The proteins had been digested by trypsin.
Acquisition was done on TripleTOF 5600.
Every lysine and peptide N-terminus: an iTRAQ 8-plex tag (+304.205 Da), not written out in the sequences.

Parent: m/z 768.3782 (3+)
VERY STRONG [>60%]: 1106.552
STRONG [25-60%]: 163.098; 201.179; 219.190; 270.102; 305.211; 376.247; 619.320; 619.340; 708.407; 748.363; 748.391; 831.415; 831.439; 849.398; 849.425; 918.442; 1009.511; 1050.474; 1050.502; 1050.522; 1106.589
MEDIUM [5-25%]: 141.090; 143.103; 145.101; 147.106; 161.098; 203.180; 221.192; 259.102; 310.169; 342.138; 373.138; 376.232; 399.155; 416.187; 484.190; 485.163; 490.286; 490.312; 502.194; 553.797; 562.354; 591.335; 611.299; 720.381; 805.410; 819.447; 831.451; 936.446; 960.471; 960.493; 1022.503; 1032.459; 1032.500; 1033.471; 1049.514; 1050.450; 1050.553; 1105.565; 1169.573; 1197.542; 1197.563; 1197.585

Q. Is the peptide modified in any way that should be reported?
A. No, nothing to report.

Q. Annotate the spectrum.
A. 708.407 y4; 1009.511 y7; 1106.552 y8; 376.247 b1; 490.286 b2; 619.340 b3; 748.391 b4; 849.425 b5; 936.446 b6; 1050.502 b7; 1197.563 b8; 819.447 y5-H2O; 831.415 b5-H2O; 918.442 b6-H2O; 1032.500 b7-H2O; 1033.471 b7-NH3; 591.335 a3; 720.381 a4; 1022.503 a7; 1169.573 a8; 831.451 internal PGDEK; 960.493 internal PGDEKE; 305.211 tag ion

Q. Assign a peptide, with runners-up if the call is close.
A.
- ANEETSNFPGDEKEGA - 99%

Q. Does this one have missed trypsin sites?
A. 1 (after K13).

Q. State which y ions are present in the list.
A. y4, y7 and y8.

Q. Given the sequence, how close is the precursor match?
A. Theory gives m/z 768.3798; the error is then -2.0 ppm.

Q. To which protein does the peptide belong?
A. GlcNAc transferase (TEU_01715, A0A097QRS9), residues 329 to 344.